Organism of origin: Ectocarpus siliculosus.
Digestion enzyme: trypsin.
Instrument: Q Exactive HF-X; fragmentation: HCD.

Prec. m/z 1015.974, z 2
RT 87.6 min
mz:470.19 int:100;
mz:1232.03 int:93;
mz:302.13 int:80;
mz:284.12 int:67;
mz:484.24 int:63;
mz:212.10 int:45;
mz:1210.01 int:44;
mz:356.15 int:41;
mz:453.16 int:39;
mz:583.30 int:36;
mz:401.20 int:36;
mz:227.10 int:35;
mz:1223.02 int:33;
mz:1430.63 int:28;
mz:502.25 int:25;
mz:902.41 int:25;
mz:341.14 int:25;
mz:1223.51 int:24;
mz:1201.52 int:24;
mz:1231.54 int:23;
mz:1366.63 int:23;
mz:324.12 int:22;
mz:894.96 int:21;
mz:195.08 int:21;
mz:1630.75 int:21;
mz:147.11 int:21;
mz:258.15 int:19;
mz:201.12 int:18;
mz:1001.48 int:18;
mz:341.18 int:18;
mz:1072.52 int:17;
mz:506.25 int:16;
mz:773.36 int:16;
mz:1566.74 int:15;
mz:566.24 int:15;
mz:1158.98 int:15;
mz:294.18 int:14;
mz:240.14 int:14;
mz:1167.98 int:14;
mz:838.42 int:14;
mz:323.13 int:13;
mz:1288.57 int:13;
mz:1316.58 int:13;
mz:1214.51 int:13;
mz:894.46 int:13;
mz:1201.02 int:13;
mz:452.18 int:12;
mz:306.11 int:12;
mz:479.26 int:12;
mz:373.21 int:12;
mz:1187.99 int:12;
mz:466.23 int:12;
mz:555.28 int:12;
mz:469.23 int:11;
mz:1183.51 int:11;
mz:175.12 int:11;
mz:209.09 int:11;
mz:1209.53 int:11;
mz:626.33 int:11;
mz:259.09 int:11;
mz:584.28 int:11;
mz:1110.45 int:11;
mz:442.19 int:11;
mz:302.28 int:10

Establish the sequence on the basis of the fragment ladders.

Precursor at m/z 1015.974 and 2+, hence neutral mass 2029.933 Da.

y ions: C-terminus first, starting mass water plus a proton (19.018):
y1 147.11: +128.09 = K
y2 294.18: +147.07 = F
y4 479.26: +185.08 = tentatively A + N, or G + Q, order unknown
y5 626.33: +147.07 = F
y6 773.36: +147.03 = M(+15.99)
y7 902.41: +129.05 = E
y8 1001.48: +99.07 = V
y9 1072.52: +71.04 = A
y11 1316.58: +244.06 = tentatively D + E, order unknown
y12 1430.63: +114.05 = N
y14 1630.75: +200.12 = tentatively L/I + S, or T + V, order unknown
Delta mass, final y ion to intact peptide (MH+): 400.19 = an unassigned stretch

The b series is read from the N-terminus and starts from a proton (1.007):
b? 302.13: +301.12 = tentatively D + W, order unknown
b? 401.20: +99.07 = V
b? 502.25: +101.05 = T

The complement of y 1430.63 lies 99.07 from b 502.25: V

Sequence with mass gaps: {301.12}VTVN{244.06}AVEM[Oxidation]F{185.08}FK.

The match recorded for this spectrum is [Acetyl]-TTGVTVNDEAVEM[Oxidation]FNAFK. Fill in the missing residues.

[Acetyl]-TTG weighs 301.127, for the gap of 301.12.
DE weighs 244.070, for the gap of 244.06.
NA weighs 185.080, for the gap of 185.08.
Total: 2029.930 Da calculated, 2029.933 Da from the precursor.

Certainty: 99%
Marked peaks:
ion	m/z
y1	147.11
y2	294.18
y4	479.26
y5	626.33
y6	773.36
y7	902.41
y8	1001.48
y9	1072.52
y11	1316.58
y12	1430.63
y14	1630.75
b3	302.13
b4	401.20
b5	502.25
y12-CH4SO	1366.63
y14-CH4SO	1566.74
b2-H2O	227.10
b3-H2O	284.12
b5-H2O	484.24
a4	373.21
int TGV-H2O	240.14
int TGV	258.15